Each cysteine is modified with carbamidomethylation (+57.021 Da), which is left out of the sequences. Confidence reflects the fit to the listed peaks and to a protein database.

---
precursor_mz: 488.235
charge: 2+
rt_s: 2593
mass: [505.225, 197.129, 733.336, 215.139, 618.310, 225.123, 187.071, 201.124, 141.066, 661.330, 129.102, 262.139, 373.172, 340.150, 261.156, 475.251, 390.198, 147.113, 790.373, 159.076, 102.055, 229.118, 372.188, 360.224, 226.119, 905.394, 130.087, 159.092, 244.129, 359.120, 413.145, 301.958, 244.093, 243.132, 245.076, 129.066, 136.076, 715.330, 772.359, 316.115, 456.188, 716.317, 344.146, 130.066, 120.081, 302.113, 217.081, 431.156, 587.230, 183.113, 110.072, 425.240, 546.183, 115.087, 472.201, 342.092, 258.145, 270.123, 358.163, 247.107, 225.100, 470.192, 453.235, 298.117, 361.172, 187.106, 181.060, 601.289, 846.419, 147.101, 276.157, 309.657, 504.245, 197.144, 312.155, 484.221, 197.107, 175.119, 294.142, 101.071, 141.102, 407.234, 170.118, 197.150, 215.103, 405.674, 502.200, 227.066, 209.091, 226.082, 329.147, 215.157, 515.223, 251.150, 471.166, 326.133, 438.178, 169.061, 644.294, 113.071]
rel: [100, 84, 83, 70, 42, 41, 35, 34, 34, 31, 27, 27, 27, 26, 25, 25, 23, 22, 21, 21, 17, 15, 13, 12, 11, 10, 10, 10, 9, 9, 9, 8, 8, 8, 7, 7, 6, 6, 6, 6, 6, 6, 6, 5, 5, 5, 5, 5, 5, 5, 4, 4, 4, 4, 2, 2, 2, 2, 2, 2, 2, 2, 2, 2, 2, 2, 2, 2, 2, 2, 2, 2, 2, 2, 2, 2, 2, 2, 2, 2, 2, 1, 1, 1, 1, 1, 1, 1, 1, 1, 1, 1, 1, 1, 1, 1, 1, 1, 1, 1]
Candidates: {"ELDLDQDK": 0.99}
Elemental formula: C40H66N10O18
Theoretical neutral mass: 974.4557 Da
Share of listed intensity explained: 56%
Cleavages seen: 7 of 7
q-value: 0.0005
Residues whose order the peaks leave open: none
Assigned peaks:
505.225: y4
733.336: y6
215.139: a2
618.310: y5
225.123: b2-H2O
201.124: internal LD-CO
129.102: y1-H2O
262.139: y2
373.172: y3-NH3
340.150: b3-H2O
390.198: y3
147.113: y1
102.055: a1
229.118: internal LD
372.188: y3-H2O
130.087: y1-NH3
244.129: y2-H2O
359.120: internal DQD
244.093: internal DQ
243.132: b2
715.330: y6-H2O
344.146: internal DLD
472.201: internal DLDQ
358.163: b3
453.235: b4-H2O
601.289: y5-NH3
846.419: y7
309.657: y5++
101.071: immonium Q

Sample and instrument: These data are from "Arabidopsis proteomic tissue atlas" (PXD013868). Sample: Arabidopsis thaliana. Conditions of this sample: strain: Columbia-0; genotype: wild type. Peptides were produced with trypsin as the protease. Measured on Q Exactive HF (HCD).